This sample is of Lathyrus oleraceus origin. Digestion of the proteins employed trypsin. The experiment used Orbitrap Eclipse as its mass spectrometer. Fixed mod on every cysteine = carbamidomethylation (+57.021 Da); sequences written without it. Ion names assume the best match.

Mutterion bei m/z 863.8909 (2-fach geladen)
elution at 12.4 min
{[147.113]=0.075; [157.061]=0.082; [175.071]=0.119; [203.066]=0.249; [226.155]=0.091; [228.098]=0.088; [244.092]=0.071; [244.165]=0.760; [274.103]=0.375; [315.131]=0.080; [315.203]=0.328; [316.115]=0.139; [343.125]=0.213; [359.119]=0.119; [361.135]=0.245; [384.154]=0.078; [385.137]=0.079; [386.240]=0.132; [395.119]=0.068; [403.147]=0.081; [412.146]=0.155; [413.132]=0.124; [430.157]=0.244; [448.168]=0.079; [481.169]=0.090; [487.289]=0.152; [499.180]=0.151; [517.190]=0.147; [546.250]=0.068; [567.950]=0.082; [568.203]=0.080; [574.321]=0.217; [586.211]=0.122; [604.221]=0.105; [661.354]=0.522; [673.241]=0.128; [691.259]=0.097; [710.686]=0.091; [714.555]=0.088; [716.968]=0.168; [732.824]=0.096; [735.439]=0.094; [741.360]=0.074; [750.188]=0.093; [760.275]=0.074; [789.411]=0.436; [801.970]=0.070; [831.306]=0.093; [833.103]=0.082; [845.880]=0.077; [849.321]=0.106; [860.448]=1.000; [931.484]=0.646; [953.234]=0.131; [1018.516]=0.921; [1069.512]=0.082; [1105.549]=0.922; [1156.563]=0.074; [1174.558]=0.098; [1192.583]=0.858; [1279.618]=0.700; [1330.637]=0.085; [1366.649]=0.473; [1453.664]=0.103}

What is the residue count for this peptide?
A total of 19 residues.

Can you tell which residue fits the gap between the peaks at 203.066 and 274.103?
The gap comes to 71.037. The residue that fits is alanine (A), residue mass 71.037.

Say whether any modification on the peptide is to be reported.
No, nothing to report.

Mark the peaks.
m/z 147.113: y(1)
m/z 175.071: a(2)
m/z 203.066: b(2)
m/z 226.155: y(2)-18
m/z 244.165: y(2)
m/z 274.103: b(3)
m/z 315.203: y(3)
m/z 343.125: b(4)-18
m/z 361.135: b(4)
m/z 386.240: y(4)
m/z 430.157: b(5)-18
m/z 448.168: b(5)
m/z 487.289: y(5)
m/z 517.190: b(6)-18
m/z 574.321: y(6)
m/z 604.221: b(7)-18
m/z 661.354: y(7)
m/z 691.259: b(8)-18
m/z 789.411: y(8)
m/z 849.321: b(10)-18
m/z 860.448: y(9)
m/z 931.484: y(10)
m/z 1018.516: y(11)
m/z 1105.549: y(12)
m/z 1192.583: y(13)
m/z 1279.618: y(14)
m/z 1366.649: y(15)

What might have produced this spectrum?
SDASSSSSSAAQSSTAAPK, firm, 99%

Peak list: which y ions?
y1, y2, y3, y4, y5, y6, y7, y8, y9, y10, y11, y12, y13, y14 and y15.

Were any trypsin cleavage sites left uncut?
Zero missed sites.

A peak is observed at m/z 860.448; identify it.
Ion y(9) is the peak at m/z 860.448: the last 9 residues (AQSSTAAPK), charge 1+.